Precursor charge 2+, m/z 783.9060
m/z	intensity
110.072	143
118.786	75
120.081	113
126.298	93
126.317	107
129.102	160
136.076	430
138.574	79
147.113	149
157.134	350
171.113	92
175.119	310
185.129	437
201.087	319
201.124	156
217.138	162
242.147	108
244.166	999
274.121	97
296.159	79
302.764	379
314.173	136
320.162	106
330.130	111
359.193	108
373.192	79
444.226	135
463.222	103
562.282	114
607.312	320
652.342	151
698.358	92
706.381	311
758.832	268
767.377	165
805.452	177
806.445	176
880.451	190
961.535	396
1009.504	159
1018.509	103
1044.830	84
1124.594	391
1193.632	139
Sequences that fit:
1. IAEEYGVVVTFDPK (99%)
Modifications: none
Molecular formula: C73H111N15O23
Monoisotopic mass: 1565.7977 Da
Source protein: Glutamine synthetase 1, mitochondrial (Gs1, P20477)
Position in protein: 264-277
Organism: Drosophila melanogaster
Measured neutral mass: 1565.797 Da
Explained peaks:
  244.166 y2
  185.129 b2
  136.076 imm Y
  961.535 y9
  1124.594 y10
  157.134 a2
  607.312 y5
  201.087 int. AE
  706.381 y6
  805.452 y7
  129.102 y1-H2O
  201.124 int. VT
  147.113 y1
  314.173 b3
  120.081 imm F
  330.130 int. AEE
  359.193 y3
  320.162 int. YGV
  463.222 int. VTFD
  296.159 b3-H2O

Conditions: Organism(s): Drosophila melanogaster. Conditions of this sample: material: flight muscle. The peptides result from digestion with trypsin. Fragment spectra were generated by HCD and measured on Q Exactive HF.